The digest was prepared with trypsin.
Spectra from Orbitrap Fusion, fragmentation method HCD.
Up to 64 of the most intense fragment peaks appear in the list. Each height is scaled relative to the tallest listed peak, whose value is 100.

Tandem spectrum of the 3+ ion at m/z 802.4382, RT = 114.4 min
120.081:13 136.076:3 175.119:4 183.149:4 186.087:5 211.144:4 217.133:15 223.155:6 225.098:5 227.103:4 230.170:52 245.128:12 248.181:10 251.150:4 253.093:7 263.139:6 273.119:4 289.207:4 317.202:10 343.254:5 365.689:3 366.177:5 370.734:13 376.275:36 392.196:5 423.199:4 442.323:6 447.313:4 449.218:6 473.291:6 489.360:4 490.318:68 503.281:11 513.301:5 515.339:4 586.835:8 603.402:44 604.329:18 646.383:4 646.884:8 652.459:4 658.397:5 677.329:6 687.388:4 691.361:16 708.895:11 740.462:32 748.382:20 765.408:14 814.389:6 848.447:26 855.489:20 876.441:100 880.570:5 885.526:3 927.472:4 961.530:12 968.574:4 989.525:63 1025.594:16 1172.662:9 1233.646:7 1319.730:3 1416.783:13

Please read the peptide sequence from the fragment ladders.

The precursor appears at m/z 802.4382 with charge 3+; its neutral mass is 2404.293 Da.

Take water plus a proton (19.018) as the start and read the y series from the C-terminus:
y1 376.275: +357.257 = K(+229.16)
y2 490.318: +114.043 = N
y3 603.402: +113.084 = L/I
y4 740.462: +137.060 = H
y5 855.489: +115.027 = D
y6 968.574: +113.085 = L/I
y7 1025.594: +57.020 = G
y8 1172.662: +147.068 = F
y9 1319.730: +147.068 = F
y10 1416.783: +97.053 = P
Delta mass, final y ion to intact peptide (MH+): 988.52 = unidentified residues

For the b series, read from the N-terminus and start from a proton (1.007):
b1 317.202: +316.195 = S with the terminal +229.16
b2 503.281: +186.079 = W
b3 604.329: +101.048 = T
b4 691.361: +87.032 = S
b5 748.382: +57.021 = G
b6 876.441: +128.059 = Q
b7 989.525: +113.084 = L/I
b9 1233.646: +244.121 = possibly F + P, or L/I + M

(tmt)-SWTSGQLPFFGLDHINK(tmt) matches; calculated mass 2404.295 Da. These steps cannot tell L from I.

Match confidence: 99%
Assignments:
m/z 876.441: b6+
m/z 490.318: y2+
m/z 989.525: b7+
m/z 230.170: tag ion
m/z 603.402: y3+
m/z 376.275: y1+
m/z 740.462: y4+
m/z 848.447: a6+
m/z 855.489: y5+
m/z 748.382: b5+
m/z 604.329: b3+
m/z 691.361: b4+
m/z 1025.594: y7+
m/z 217.133: int(PF-CO)
m/z 120.081: imm F
m/z 1416.783: y10+
m/z 370.734: y4++
m/z 961.530: a7+
m/z 245.128: int(PF)
m/z 503.281: b2+
m/z 708.895: y10++
m/z 317.202: b1+
m/z 1172.662: y8+
m/z 586.835: y8++
m/z 253.093: int(DH)
m/z 1233.646: b9+
m/z 677.329: int(PFFGLD)
m/z 473.291: y2-NH3+
m/z 449.218: int(PFFG)
m/z 223.155: int(HI-CO)
m/z 366.177: int(LDH)
m/z 513.301: y7++
m/z 186.087: int(GQ)
m/z 392.196: int(PFF)
m/z 225.098: int(DH-CO)
m/z 968.574: y6+
m/z 273.119: int(SGQ)
m/z 423.199: int(GLDH)
m/z 211.144: int(LP)
m/z 251.150: int(HI)
m/z 183.149: int(LP-CO)
m/z 289.207: a1+
m/z 1319.730: y9+